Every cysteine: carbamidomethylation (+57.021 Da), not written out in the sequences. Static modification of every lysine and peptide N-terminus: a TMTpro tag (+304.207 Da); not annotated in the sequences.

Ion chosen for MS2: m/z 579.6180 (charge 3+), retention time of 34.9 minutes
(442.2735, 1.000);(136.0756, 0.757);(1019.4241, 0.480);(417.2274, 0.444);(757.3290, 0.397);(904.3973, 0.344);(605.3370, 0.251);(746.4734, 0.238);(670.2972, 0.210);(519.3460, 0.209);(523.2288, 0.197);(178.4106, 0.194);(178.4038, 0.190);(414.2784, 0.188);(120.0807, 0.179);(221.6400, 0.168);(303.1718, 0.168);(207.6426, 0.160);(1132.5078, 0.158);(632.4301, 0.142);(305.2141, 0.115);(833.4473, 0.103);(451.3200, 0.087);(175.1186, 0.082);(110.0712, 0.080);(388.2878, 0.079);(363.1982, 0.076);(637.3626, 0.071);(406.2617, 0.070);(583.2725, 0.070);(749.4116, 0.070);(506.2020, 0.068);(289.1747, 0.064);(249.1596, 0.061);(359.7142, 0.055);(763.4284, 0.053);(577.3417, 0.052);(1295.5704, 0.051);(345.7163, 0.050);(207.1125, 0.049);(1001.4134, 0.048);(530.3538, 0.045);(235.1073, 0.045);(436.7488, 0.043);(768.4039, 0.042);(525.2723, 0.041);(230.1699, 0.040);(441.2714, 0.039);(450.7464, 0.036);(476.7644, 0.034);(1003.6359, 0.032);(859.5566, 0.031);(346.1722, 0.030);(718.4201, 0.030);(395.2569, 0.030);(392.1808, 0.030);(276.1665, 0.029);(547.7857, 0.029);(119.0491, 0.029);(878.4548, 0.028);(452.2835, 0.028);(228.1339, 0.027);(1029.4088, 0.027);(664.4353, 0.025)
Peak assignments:
  175.1186 y1+
  276.1665 y2+
  363.1982 y3+
  523.2288 y4+
  670.2972 y5+
  757.3290 y6+
  904.3973 y7+
  1019.4241 y8+
  1132.5078 y9+
  1295.5704 y10+
  442.2735 b1+
  221.6400 b1++
  605.3370 b2+
  303.1718 b2++
  718.4201 b3+
  359.7142 b3++
  833.4473 b4+
  417.2274 b4++
  346.1722 y3-NH3+
  506.2020 y4-NH3+
  1001.4134 y8-H2O+
  525.2723 b6-H2O++
  414.2784 a1+
  577.3417 a2+
  207.1125 internal-FS-CO
  235.1073 internal-FS
  392.1808 internal-YLD
  110.0712 imm H
  120.0807 imm F
  136.0756 imm Y
  305.2141 whole tag
Top hit: HYLDFSFCSTR (prob. 0.99)
Error: +0.5 ppm; Bonds covered: 10 of 10; Source protein: tRNA endonuclease ANKZF1 (ANKZF1, Q9H8Y5); Taxon: Homo sapiens; Precursor neutral mass: 1735.832 Da; Specificity: one end was not made by the enzyme

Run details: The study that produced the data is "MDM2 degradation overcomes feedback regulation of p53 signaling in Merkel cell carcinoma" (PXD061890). Origin (species): Homo sapiens. The proteins were cleaved with trypsin. Spectra were recorded on Orbitrap Fusion Lumos using HCD fragmentation.